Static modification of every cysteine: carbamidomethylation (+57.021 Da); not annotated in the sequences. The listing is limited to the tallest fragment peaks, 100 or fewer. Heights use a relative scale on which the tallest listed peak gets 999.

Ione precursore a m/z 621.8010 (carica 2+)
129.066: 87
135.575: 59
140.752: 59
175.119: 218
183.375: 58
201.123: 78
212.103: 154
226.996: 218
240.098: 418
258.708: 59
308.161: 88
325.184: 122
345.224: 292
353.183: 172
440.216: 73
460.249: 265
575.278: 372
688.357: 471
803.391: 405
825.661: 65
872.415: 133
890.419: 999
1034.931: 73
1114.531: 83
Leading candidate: (pyro)-EQISDIDDAVR
Probability correct: 0.75
Other contenders: none of these (0.25)
Peaks accounted for:
m/z 890.42: y8
m/z 688.36: y6
m/z 240.10: b2
m/z 803.39: y7
m/z 575.28: y5
m/z 345.22: y3
m/z 460.25: y4
m/z 175.12: y1
m/z 353.18: b3
m/z 212.10: a2
m/z 872.42: y8-H2O
m/z 325.18: a3
m/z 1114.53: y10-NH3
m/z 201.12: internal-IS
m/z 440.22: b4

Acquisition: Source organism: Homo sapiens. Proteins were cut into peptides with trypsin. For these measurements the instrument was Orbitrap Exploris 480 and fragmentation was done by HCD.